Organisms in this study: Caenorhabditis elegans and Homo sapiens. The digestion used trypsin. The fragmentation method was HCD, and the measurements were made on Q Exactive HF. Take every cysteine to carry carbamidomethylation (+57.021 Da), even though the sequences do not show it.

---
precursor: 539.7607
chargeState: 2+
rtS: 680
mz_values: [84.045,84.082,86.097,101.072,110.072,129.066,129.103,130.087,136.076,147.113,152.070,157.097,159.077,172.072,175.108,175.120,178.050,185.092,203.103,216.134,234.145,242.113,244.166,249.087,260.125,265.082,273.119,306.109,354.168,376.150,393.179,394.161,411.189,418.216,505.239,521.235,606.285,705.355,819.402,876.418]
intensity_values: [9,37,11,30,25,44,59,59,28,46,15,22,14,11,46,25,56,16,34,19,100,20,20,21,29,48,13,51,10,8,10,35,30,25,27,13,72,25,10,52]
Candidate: TTGNVTSQDR [99%]
PTMs: none | Precursor error: +1.7 ppm | Backbone bonds with an ion: 6 of 9 | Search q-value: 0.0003 | Taxon: Caenorhabditis elegans | Order not shown by the fragments: S7-D9
Annotated peaks:
175.120 y1
505.239 y4
606.285 y5
705.355 y6
819.402 y7
876.418 y8
203.103 b2
260.125 b3
273.119 y2-NH3
185.092 b2-H2O
242.113 b3-H2O
175.108 a2
84.045 Imm-Q-NH3
101.072 Imm-Q